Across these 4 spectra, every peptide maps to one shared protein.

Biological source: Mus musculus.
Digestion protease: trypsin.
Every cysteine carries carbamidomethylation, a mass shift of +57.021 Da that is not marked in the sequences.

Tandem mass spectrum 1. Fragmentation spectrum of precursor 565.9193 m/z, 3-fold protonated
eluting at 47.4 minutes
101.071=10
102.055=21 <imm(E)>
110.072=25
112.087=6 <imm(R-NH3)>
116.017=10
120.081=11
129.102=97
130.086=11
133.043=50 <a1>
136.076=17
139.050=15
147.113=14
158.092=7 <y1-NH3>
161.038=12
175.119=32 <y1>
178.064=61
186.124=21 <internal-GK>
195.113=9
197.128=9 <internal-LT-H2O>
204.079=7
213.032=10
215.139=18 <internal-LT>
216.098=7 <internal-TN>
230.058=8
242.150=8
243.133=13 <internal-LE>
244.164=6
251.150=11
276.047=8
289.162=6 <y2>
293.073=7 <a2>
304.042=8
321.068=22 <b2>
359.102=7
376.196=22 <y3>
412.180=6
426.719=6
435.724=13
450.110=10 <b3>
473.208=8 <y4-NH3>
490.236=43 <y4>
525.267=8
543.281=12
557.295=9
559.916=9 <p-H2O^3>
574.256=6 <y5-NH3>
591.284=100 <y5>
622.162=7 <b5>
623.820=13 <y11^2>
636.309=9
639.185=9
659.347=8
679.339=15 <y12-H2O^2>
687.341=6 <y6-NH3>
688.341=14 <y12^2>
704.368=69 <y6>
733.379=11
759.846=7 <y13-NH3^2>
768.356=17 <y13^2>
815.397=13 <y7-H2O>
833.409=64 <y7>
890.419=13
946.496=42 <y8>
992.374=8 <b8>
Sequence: CCEDGKLELTNSNR [0.99]

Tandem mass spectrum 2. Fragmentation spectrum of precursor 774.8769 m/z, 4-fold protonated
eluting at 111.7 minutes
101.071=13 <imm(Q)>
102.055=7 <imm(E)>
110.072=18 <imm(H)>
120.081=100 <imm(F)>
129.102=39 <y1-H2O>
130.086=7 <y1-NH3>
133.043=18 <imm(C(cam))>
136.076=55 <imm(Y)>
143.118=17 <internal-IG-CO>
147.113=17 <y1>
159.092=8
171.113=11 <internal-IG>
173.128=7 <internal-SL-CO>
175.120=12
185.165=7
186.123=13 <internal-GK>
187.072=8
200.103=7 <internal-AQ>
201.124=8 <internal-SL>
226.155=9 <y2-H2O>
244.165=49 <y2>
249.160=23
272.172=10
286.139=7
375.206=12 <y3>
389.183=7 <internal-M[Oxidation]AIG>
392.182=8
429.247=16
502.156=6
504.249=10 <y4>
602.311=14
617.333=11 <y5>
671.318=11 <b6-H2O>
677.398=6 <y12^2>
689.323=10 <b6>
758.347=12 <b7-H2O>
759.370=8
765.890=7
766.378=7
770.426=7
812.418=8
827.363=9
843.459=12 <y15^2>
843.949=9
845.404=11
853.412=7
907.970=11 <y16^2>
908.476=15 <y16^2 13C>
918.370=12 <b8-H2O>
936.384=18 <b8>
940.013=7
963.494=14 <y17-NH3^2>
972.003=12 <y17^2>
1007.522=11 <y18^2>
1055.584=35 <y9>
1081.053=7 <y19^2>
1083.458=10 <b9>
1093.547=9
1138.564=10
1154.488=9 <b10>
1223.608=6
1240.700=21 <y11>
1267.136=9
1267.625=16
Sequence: YSHTSLSCFAQENM[Oxidation]AIGKPDLIIEMPK [0.99]

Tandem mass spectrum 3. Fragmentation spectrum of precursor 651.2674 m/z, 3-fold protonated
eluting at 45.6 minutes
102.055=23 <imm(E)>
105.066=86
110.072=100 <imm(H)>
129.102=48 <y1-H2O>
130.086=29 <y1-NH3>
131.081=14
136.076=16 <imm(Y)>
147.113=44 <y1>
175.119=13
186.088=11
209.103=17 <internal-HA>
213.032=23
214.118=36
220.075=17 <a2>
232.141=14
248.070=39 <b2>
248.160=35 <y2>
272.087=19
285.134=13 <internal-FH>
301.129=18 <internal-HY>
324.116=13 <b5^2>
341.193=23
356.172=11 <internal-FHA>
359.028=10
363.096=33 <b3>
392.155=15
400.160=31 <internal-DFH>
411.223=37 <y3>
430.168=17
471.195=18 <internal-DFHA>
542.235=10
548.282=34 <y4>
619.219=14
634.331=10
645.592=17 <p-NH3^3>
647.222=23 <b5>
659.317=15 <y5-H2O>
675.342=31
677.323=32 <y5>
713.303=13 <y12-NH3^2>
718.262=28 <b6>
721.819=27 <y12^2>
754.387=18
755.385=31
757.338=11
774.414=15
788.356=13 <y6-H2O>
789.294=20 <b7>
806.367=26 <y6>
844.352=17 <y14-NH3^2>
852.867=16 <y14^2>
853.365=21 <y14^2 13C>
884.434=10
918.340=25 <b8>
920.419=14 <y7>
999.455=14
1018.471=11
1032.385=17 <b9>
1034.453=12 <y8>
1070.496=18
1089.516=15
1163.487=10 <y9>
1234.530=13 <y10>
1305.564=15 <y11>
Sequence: SCDFHAAENNEEHYTK [0.99]

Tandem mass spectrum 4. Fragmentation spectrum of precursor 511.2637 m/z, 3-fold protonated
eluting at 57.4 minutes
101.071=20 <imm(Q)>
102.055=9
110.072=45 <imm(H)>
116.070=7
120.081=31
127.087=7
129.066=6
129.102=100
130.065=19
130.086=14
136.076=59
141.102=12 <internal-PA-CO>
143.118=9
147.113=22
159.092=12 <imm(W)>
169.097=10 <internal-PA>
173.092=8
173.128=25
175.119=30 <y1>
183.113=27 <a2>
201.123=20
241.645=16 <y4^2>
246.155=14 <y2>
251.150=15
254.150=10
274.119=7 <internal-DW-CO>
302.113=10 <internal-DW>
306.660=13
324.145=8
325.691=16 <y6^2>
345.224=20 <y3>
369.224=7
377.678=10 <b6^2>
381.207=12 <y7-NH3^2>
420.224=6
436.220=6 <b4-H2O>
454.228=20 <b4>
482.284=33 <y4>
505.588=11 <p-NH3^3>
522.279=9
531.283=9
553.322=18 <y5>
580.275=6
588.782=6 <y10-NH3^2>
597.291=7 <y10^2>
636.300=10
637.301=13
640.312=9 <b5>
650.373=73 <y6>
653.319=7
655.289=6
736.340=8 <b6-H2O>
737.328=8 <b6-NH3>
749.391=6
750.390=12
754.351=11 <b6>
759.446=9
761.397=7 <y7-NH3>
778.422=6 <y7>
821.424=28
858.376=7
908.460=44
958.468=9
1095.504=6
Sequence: [Gln->pyro-Glu]-QVKDWNQPAHVAR [0.99]

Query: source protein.
Protein 4.2 (Epb42, P49222).

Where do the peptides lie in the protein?
SCDFHAAENNEEHYTK (9-24), QVKDWNQPAHVAR (201-213), CCEDGKLELTNSNR (398-411), YSHTSLSCFAQENMAIGKPDLIIEMPK (570-596).

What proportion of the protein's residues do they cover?
The coverage comes to 70 of 691 residues, or 10%.